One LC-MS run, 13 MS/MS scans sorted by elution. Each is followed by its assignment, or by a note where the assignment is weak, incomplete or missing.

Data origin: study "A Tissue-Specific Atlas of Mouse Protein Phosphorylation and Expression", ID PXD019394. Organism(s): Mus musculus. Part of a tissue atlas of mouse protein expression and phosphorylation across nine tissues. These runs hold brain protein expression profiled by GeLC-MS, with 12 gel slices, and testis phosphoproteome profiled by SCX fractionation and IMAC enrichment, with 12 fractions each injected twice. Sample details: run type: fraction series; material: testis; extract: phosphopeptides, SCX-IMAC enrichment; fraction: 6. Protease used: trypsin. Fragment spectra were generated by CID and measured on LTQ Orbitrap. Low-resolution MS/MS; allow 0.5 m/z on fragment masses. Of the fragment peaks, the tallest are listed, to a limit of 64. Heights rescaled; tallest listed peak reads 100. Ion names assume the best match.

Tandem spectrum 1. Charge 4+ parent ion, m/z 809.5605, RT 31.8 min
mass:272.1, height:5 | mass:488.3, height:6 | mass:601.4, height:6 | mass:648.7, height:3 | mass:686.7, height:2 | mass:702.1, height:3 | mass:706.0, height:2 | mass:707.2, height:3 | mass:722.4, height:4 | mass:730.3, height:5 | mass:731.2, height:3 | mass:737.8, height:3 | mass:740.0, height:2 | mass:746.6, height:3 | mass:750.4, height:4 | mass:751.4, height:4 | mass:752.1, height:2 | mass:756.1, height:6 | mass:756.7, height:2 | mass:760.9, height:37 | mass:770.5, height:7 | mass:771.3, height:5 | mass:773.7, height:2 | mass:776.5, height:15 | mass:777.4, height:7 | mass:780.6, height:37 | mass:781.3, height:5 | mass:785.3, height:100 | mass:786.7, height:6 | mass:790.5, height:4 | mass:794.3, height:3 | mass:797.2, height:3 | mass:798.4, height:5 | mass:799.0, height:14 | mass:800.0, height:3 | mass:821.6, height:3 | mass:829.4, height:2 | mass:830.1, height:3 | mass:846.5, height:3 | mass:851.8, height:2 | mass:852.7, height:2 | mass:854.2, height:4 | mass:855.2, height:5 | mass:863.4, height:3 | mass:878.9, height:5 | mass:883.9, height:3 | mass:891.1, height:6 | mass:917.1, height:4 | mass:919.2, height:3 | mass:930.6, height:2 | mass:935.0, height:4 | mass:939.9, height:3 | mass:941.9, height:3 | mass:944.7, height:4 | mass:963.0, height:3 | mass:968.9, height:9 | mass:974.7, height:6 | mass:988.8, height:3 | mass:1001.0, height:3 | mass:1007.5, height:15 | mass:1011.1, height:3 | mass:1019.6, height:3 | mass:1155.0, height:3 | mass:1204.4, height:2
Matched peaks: 272.1 y(2) | 488.3 y(4) | 601.4 y(5) | 730.3 y(6) | 829.4 y(7) | 799.0 y(13)²⁺ | 863.4 y(14)²⁺ | 1011.1 y(16)²⁺ | 968.9 y(23)³⁺ | 1007.5 y(24)³⁺ | 756.1 b(6) | 1019.6 y(17)-H3PO4²⁺ | 1155.0 b(19)-H3PO4²⁺ | 785.3 p-H3PO4⁴⁺ | 731.2 y(6) 13C
Leading candidate: TDDS(+79.97)QEKTDDS(+79.97)QETQDS(+79.97)QKVELSEPR
Chance of being right: 0.35
Close rivals: T(+79.97)DDSQEKTDDS(+79.97)QETQDS(+79.97)QKVELSEPR 0.15; TDDS(+79.97)QEKT(+79.97)DDSQETQDS(+79.97)QKVELSEPR 0.05; TDDS(+79.97)QEKTDDS(+79.97)QET(+79.97)QDSQKVELSEPR 0.05

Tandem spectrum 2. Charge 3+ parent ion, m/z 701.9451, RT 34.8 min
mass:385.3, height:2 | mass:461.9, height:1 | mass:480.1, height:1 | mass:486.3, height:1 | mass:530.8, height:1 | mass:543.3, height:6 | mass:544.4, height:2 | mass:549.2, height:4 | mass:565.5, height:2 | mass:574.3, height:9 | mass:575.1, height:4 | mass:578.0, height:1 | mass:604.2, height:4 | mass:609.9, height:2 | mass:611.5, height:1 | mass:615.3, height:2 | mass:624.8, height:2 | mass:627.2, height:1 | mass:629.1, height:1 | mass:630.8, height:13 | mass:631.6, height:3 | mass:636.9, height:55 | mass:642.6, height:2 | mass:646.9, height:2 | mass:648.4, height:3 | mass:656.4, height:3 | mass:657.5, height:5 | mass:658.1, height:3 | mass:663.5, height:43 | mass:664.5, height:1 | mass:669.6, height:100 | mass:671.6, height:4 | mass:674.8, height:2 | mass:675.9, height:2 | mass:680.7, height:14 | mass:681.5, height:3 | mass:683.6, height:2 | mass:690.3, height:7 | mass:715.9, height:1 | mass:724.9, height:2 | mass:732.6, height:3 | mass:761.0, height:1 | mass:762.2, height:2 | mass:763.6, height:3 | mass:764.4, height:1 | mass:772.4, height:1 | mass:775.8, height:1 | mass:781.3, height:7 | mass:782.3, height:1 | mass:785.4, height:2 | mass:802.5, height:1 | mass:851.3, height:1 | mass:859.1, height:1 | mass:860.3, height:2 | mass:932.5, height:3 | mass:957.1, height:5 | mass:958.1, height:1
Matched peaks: 543.3 y(5) | 656.4 y(6) | 785.4 y(7) | 932.5 y(8) | 574.3 y(10)²⁺ | 680.7 y(12)²⁺ | 957.1 b(7) | 724.9 b(11)²⁺ | 781.3 b(12)²⁺ | 669.6 p-H3PO4³⁺ | 544.4 y(5) 13C | 958.1 b(7) 13C
Leading candidate: S(+79.97)RS(+79.97)SS(+79.97)PDSKM(+15.99)ELGTPLR
Chance of being right: 0.35
Close rivals: S(+79.97)RSS(+79.97)S(+79.97)PDSKM(+15.99)ELGTPLR 0.35; SRS(+79.97)S(+79.97)S(+79.97)PDSKM(+15.99)ELGTPLR 0.25

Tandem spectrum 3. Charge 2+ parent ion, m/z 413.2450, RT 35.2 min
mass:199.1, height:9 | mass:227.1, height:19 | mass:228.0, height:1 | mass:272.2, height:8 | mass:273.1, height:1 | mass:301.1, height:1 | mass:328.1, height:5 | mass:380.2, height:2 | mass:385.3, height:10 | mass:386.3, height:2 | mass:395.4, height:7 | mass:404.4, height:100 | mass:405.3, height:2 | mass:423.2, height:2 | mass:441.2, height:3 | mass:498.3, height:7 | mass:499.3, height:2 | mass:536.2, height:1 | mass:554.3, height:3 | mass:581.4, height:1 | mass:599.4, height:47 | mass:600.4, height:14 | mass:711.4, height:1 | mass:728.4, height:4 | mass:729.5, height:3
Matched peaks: 272.2 y(2) | 385.3 y(3) | 498.3 y(4) | 599.4 y(5) | 728.4 y(6) | 227.1 b(2) | 328.1 b(3) | 441.2 b(4) | 554.3 b(5) | 423.2 b(4)-H2O | 199.1 a(2) | 404.4 p-H2O²⁺ | 386.3 y(3) 13C | 499.3 y(4) 13C | 600.4 y(5) 13C
Leading candidate: PETLLPR
Chance of being right: 0.99

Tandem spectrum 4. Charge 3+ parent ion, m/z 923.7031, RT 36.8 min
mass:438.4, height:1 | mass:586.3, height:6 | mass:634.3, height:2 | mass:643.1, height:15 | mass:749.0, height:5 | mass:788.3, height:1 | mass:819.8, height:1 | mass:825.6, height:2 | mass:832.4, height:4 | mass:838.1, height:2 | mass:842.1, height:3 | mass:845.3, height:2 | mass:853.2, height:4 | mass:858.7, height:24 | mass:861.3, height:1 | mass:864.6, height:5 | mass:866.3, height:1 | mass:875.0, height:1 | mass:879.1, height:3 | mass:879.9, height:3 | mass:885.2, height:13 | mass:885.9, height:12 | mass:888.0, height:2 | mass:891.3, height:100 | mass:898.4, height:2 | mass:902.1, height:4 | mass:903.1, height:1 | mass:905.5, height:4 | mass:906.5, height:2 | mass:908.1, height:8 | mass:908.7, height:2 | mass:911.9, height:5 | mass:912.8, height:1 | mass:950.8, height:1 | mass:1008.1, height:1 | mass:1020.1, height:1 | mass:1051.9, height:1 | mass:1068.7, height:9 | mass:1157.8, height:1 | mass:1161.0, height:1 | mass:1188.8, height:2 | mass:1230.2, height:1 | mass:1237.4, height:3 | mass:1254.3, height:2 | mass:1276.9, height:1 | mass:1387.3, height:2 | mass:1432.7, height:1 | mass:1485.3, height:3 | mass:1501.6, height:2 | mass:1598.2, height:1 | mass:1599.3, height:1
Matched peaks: 586.3 y(11)²⁺ | 643.1 y(12)²⁺ | 749.0 y(14)²⁺ | 832.4 y(15)²⁺ | 1237.4 y(22)²⁺ | 825.6 y(22)³⁺ | 1485.3 b(12) | 1068.7 y(19)²⁺ or b(18)²⁺ | 891.3 p-H3PO4³⁺
Leading candidate: S(+79.97)KGNS(+79.97)PSC(+57.02)QS(+79.97)PDLPGINRGEETAK
Chance of being right: 0.75

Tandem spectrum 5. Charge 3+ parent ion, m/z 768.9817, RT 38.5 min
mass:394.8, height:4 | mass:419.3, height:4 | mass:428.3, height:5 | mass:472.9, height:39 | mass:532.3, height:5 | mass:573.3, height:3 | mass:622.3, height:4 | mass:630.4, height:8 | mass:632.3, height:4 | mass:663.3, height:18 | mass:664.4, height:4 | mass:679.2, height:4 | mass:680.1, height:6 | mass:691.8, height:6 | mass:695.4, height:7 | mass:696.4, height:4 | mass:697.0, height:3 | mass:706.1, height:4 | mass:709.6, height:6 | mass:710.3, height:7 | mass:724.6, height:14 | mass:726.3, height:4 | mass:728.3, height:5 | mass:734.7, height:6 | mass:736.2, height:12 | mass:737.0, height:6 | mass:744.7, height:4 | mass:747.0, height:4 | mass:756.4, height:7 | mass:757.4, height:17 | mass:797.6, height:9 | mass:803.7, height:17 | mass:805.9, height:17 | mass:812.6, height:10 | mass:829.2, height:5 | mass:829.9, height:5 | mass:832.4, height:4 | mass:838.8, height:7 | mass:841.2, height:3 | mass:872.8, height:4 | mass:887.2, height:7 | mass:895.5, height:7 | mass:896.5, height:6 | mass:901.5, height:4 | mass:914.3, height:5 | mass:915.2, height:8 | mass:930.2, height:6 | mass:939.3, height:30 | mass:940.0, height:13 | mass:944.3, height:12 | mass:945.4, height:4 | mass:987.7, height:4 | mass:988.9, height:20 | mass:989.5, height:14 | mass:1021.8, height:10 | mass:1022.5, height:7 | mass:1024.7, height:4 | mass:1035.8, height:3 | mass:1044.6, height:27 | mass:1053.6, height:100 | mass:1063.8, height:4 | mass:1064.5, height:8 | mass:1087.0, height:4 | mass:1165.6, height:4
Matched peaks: 419.3 y(3) | 532.3 y(4) | 695.4 y(5) | 895.5 y(7) | 939.3 y(16)²⁺ | 988.9 y(17)²⁺ | 1053.6 y(18)²⁺ | 428.3 b(4) | 630.4 b(6) | 805.9 b(15)²⁺ | 944.3 b(17)²⁺ | 1021.8 b(18)²⁺ | 1044.6 y(18)-H2O²⁺ | 696.4 y(5) 13C
Leading candidate: AQEVSDEGADQEEEAYLRED with a sodium ion in place of a proton (+21.982 Da); the site is not settled
Chance of being right: 0.90

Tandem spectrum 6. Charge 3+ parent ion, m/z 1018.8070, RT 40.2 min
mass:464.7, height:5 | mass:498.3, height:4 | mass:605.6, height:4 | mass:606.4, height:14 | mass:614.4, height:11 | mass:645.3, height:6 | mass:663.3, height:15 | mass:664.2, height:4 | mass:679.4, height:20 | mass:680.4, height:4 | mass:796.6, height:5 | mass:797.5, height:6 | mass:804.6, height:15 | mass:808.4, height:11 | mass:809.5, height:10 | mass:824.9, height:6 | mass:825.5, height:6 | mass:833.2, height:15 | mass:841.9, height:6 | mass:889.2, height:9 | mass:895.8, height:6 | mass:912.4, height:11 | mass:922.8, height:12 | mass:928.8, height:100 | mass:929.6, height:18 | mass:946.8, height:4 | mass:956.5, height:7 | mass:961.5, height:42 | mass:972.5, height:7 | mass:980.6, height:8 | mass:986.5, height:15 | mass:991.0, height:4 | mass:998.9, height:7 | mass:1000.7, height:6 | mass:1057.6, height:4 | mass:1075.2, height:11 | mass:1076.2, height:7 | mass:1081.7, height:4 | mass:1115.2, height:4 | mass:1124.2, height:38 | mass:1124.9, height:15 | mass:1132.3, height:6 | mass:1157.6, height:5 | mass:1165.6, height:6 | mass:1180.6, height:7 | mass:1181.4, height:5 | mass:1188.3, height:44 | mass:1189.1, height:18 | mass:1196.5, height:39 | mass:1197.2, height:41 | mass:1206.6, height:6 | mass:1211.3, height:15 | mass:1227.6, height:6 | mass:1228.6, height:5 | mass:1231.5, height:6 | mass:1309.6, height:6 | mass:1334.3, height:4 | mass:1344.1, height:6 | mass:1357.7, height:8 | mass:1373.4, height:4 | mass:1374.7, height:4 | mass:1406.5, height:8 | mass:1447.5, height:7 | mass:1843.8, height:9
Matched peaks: 614.4 y(6) | 464.7 y(10)²⁺ | 1057.6 y(11) | 1211.3 y(13) | 606.4 y(13)²⁺ | 804.6 y(17)²⁺ | 998.9 y(21)²⁺ | 1196.5 y(25)²⁺ | 1357.7 y(29)²⁺ | 663.3 b(8) | 1447.5 b(16) | 1843.8 b(20) | 922.8 b(20)²⁺ | 961.5 y(20)-H2O²⁺ | 645.3 b(8)-H2O | 912.4 b(11)-H2O | 833.2 y(18)²⁺ or b(10) | 928.8 y(10) or b(31)³⁺ | 664.2 b(8) 13C
Leading candidate: GLP(+15.99)GPPGAP(+15.99)GPQGFQGPP(+15.99)GEPGEP(+15.99)GGSGPMGPR
Chance of being right: 0.30

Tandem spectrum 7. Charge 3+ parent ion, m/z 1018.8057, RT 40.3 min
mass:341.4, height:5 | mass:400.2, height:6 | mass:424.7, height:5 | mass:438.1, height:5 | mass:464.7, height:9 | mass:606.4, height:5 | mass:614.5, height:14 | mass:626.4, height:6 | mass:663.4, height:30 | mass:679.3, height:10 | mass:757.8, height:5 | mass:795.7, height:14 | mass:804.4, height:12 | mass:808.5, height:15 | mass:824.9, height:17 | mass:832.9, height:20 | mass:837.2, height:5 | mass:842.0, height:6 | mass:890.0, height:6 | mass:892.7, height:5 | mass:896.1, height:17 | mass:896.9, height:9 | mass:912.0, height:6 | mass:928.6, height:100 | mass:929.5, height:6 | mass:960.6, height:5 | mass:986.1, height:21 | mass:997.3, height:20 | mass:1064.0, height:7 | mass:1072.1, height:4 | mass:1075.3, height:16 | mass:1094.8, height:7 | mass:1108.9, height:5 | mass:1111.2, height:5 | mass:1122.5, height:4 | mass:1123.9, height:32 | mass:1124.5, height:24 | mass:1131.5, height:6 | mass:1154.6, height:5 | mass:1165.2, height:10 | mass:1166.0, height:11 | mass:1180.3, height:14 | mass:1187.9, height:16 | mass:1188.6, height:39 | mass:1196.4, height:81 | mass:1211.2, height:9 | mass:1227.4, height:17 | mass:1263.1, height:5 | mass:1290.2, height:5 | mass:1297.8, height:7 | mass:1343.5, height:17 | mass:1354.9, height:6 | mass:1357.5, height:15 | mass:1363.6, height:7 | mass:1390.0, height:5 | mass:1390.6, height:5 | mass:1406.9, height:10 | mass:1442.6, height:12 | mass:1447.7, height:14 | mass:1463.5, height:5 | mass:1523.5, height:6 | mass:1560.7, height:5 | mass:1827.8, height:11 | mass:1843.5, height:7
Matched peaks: 928.6 y(10) | 464.7 y(10)²⁺ | 1227.4 y(13) | 679.3 y(14)²⁺ | 804.4 y(17)²⁺ | 832.9 y(18)²⁺ | 1196.4 y(25)²⁺ | 1357.5 y(29)²⁺ | 1442.6 y(31)²⁺ | 341.4 b(4) | 438.1 b(5) | 663.4 b(8) | 1390.6 b(15) | 1447.7 b(16) | 1827.8 b(20) | 1064.0 b(23)²⁺ | 1363.6 b(30)²⁺ | 795.7 y(17)-H2O²⁺ | 614.5 y(13)²⁺ or y(6) | 1187.9 y(25)-H2O²⁺ or y(25)-NH3²⁺ | 929.5 y(10) 13C
Leading candidate: GLP(+15.99)GPPGAP(+15.99)GPQGFQGPPGEP(+15.99)GEP(+15.99)GGSGPMGPR
Chance of being right: 0.25
Close rivals: GLP(+15.99)GPPGAP(+15.99)GPQGFQGPP(+15.99)GEPGEP(+15.99)GGSGPMGPR 0.10

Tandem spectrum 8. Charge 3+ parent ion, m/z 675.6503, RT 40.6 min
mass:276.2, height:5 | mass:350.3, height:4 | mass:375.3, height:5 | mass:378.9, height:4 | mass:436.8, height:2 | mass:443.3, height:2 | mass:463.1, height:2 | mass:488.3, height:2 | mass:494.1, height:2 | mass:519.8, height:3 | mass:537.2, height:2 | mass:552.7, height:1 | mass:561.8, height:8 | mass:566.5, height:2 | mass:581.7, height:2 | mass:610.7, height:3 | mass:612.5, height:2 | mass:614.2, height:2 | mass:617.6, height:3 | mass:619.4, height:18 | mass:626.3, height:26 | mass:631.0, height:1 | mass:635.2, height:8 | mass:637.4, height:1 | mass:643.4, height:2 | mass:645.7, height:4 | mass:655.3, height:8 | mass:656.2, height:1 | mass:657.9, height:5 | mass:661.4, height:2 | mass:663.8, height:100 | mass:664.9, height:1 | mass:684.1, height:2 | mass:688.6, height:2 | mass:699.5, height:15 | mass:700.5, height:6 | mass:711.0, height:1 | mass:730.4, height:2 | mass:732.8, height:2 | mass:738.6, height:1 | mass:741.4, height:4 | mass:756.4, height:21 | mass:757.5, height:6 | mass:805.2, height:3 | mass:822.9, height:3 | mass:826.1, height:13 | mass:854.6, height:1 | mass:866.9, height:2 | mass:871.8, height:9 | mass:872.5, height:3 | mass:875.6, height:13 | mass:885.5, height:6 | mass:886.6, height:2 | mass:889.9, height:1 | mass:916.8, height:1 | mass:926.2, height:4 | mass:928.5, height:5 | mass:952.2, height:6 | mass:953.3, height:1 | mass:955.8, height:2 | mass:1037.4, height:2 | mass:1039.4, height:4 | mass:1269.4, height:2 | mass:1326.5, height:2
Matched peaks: 276.2 y(2) | 375.3 y(3) | 488.3 y(4) | 699.5 y(6) | 350.3 y(6)²⁺ | 756.4 y(7) | 378.9 y(7)²⁺ | 885.5 y(8) | 537.2 y(10)²⁺ | 741.4 y(13)²⁺ | 805.2 b(7) | 1039.4 b(9) | 635.2 b(11)²⁺ | 1326.5 b(12) | 663.8 b(12)²⁺ | 826.1 b(15)²⁺ | 875.6 b(16)²⁺ | 926.2 b(17)²⁺ | 561.8 b(10)-H2O²⁺ | 626.3 b(11)-H2O²⁺ | 655.3 b(12)-NH3²⁺ or b(12)-H2O²⁺ | 700.5 y(6) 13C | 757.5 y(7) 13C | 886.6 y(8) 13C
Leading candidate: (+43.01)-AADKDTC(+57.02)FSTEGPNLVTR
Chance of being right: 0.85

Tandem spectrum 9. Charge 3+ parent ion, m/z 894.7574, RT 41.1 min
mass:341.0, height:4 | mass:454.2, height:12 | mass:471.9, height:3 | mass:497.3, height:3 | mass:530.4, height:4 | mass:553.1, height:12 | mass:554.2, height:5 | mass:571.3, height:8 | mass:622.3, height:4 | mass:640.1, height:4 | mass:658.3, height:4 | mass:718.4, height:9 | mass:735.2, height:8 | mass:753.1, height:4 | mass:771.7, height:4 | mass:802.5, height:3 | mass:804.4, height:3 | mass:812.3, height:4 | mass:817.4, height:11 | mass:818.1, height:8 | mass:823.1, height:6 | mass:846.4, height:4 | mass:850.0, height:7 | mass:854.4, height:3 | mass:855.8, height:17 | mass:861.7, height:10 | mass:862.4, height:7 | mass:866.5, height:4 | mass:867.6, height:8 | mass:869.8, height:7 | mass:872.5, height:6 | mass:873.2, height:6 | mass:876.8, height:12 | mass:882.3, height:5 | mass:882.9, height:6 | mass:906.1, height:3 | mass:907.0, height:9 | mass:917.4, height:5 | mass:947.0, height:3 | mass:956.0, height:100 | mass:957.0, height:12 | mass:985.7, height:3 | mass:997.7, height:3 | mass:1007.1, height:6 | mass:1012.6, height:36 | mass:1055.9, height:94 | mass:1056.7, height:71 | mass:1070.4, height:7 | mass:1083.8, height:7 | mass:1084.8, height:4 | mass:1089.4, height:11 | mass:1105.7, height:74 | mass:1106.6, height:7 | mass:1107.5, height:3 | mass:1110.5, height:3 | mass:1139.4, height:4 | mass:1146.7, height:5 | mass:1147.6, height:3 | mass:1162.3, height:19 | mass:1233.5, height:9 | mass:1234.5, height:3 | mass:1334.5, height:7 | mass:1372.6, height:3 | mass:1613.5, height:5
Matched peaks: 956.0 y(16)²⁺ | 1012.6 y(17)²⁺ | 1055.9 y(18)²⁺ | 1105.7 y(19)²⁺ | 1162.3 y(20)²⁺ | 818.1 y(21)³⁺ | 571.3 b(5) | 658.3 b(6) | 1007.1 y(18)-H3PO4²⁺ | 454.2 b(4)-H2O | 553.1 b(5)-H2O | 861.7 p-H3PO4³⁺
Leading candidate: ETQIVSLPQEENEVKSS(+79.97)QGLEEK as its M+1 isotope
Chance of being right: 0.55
Close rivals: ETQIVSLPQEENEVKS(+79.97)SQGLEEK as its M+1 isotope 0.35

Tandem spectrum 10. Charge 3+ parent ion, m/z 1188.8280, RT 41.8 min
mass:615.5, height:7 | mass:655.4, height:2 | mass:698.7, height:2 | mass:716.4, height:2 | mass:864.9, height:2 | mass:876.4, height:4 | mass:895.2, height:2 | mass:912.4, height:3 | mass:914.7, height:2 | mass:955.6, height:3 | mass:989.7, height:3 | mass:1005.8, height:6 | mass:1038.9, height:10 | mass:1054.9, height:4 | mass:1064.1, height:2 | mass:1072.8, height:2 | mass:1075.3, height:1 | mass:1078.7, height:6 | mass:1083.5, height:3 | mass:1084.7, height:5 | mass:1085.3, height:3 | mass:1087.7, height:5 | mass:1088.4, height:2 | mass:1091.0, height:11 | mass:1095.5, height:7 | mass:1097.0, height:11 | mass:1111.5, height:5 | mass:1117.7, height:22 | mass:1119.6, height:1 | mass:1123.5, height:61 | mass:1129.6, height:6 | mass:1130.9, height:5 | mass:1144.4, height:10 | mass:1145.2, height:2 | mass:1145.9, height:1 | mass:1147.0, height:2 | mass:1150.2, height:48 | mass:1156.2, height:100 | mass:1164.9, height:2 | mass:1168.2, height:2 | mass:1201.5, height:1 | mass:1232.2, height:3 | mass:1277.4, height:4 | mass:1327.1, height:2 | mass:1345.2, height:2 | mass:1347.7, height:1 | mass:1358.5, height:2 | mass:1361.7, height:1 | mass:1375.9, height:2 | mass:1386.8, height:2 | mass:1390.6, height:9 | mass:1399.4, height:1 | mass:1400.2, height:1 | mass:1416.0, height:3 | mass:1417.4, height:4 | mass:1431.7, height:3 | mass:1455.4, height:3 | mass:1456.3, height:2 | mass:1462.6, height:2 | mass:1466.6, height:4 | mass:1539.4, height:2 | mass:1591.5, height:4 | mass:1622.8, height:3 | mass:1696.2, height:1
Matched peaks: 716.4 y(6) | 876.4 y(7) | 1144.4 y(18)²⁺ | 655.4 b(6) | 1390.6 b(13) | 1054.9 b(18)²⁺ | 1083.5 b(19)²⁺ | 1345.2 b(23)²⁺ | 1358.5 y(12)-H3PO4 | 955.6 y(16)-H3PO4²⁺ | 1038.9 y(17)-H3PO4²⁺ | 1095.5 y(18)-H3PO4²⁺ | 1591.5 y(28)-H3PO4²⁺ | 912.4 b(9)-H3PO4 | 1005.8 b(18)-H3PO4²⁺ | 1117.7 b(20)-H3PO4²⁺ | 1375.9 b(24)-H3PO4²⁺ | 1416.0 b(24)-H2O²⁺ | 1466.6 b(25)-H2O²⁺ | 1156.2 p-H3PO4³⁺
Leading candidate: RQGLAETSS(+79.97)PVAIS(+79.97)LRS(+79.97)DGS(+79.97)ENLC(+57.02)TPQQSR
Chance of being right: 0.80
Close rivals: RQGLAETS(+79.97)SPVAIS(+79.97)LRS(+79.97)DGS(+79.97)ENLC(+57.02)TPQQSR 0.10; RQGLAET(+79.97)SSPVAIS(+79.97)LRS(+79.97)DGS(+79.97)ENLC(+57.02)TPQQSR 0.05

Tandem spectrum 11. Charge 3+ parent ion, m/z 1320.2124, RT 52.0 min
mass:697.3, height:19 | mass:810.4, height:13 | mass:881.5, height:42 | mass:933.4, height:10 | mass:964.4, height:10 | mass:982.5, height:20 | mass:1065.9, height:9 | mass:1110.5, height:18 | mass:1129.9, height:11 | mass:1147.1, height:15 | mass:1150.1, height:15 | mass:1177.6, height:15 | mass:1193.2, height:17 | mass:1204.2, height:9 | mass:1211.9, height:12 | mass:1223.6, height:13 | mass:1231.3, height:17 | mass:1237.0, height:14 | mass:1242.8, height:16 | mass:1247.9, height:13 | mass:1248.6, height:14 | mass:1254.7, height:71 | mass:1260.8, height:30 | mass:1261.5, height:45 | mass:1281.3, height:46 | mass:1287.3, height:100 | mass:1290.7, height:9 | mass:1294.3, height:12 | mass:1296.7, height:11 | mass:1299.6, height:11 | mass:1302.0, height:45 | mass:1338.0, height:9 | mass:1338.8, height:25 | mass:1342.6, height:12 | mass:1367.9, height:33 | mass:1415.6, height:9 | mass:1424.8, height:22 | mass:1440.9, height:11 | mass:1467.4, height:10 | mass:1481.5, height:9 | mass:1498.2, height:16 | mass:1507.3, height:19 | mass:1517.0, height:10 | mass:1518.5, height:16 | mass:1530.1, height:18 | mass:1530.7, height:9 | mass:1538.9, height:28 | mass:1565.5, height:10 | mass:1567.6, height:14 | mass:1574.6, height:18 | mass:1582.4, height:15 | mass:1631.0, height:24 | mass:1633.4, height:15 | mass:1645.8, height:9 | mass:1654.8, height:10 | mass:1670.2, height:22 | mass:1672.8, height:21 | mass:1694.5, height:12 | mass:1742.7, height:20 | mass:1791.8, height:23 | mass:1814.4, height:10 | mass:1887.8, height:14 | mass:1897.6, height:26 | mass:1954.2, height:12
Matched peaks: 697.3 y(6) | 810.4 y(7) | 881.5 y(8) | 982.5 y(9) | 1110.5 y(10) | 1223.6 y(11) | 1338.8 y(12) | 1290.7 y(21)²⁺ | 933.4 b(8) | 1260.8 b(20)²⁺ | 1367.9 b(22)²⁺ | 1424.8 b(23)²⁺ | 1538.9 b(25)²⁺ | 1574.6 b(26)²⁺ | 1631.0 b(27)²⁺ | 1791.8 b(30)²⁺ | 964.4 y(9)-H2O | 1342.6 y(23)-H3PO4²⁺ | 1211.9 b(20)-H3PO4²⁺ | 1415.6 b(23)-H2O²⁺ | 1530.1 b(25)-H2O²⁺ | 1672.8 b(28)-H2O²⁺ | 1742.7 b(30)-H3PO4²⁺ | 1287.3 p-H3PO4³⁺
Leading candidate: KGELM(+15.99)ENDQDAMEYS(+79.97)S(+79.97)EEEEVDLQTALTGYQTK as its M+1 isotope
Chance of being right: 0.60
Close rivals: KGELM(+15.99)ENDQDAMEY(+79.97)S(+79.97)SEEEEVDLQTALTGYQTK as its M+1 isotope 0.10; KGELM(+15.99)ENDQDAMEY(+79.97)SS(+79.97)EEEEVDLQTALTGYQTK as its M+1 isotope 0.10; KGELMENDQDAM(+15.99)EYS(+79.97)S(+79.97)EEEEVDLQTALTGYQTK as its M+1 isotope 0.10

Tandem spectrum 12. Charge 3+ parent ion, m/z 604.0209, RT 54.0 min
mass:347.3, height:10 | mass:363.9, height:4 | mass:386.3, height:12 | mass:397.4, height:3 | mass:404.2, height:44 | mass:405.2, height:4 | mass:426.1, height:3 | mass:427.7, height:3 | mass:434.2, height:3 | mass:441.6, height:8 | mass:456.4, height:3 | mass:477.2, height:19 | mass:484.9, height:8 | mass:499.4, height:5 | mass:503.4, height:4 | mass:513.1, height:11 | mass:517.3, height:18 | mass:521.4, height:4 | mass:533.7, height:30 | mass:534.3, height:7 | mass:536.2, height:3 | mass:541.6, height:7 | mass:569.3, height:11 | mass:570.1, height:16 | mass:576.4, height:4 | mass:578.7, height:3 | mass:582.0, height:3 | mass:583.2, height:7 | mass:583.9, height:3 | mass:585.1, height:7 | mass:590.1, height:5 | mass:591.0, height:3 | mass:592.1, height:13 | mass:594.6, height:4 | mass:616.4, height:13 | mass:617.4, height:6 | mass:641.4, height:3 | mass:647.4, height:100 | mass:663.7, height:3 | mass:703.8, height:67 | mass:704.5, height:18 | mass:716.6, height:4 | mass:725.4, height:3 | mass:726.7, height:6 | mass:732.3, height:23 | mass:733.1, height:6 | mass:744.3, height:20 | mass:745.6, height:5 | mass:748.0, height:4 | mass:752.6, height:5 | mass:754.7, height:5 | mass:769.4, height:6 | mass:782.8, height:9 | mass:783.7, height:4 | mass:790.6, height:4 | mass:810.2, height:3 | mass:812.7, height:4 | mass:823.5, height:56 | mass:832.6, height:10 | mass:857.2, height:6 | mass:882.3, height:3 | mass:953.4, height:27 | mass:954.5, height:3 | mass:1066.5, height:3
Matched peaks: nothing assigned
Leading candidate: unknown

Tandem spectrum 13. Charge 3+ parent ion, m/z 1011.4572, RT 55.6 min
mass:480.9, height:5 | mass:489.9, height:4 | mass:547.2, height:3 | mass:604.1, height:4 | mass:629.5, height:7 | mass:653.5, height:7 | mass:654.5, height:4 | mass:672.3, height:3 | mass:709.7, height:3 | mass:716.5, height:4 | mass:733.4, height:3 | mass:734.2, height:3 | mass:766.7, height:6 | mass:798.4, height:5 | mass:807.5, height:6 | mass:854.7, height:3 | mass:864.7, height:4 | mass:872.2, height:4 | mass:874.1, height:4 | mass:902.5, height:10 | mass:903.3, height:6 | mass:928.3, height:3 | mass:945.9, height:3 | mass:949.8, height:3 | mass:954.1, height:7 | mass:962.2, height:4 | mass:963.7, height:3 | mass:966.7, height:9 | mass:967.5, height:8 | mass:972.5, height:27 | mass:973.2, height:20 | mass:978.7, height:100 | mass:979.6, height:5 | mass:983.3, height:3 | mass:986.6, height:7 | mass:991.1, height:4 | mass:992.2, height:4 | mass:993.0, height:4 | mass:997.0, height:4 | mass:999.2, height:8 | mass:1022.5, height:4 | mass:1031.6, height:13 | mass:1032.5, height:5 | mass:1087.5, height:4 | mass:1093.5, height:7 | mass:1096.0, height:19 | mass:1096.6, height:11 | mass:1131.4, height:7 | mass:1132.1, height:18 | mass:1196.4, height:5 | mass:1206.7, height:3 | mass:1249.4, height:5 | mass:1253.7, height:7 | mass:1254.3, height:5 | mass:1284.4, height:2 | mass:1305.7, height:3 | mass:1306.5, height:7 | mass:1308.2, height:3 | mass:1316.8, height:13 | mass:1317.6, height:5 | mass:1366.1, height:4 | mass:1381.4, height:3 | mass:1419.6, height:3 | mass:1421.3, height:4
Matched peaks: 629.5 y(5) | 1093.5 y(9) | 1206.7 y(10) | 1305.7 y(11) | 874.1 y(15)²⁺ | 902.5 y(16)²⁺ | 967.5 y(17)²⁺ | 1031.6 y(18)²⁺ | 1096.0 y(19)²⁺ | 1196.4 y(21)²⁺ | 1316.8 y(24)-H3PO4²⁺ | 1381.4 y(25)-H3PO4²⁺ | 672.3 b(7)-H3PO4
Leading candidate: ATEGS(+79.97)DEAEEEGSQLIVLDPDHPLMIR as its M+1 isotope
Chance of being right: 0.85
Close rivals: AT(+79.97)EGSDEAEEEGSQLIVLDPDHPLMIR as its M+1 isotope 0.15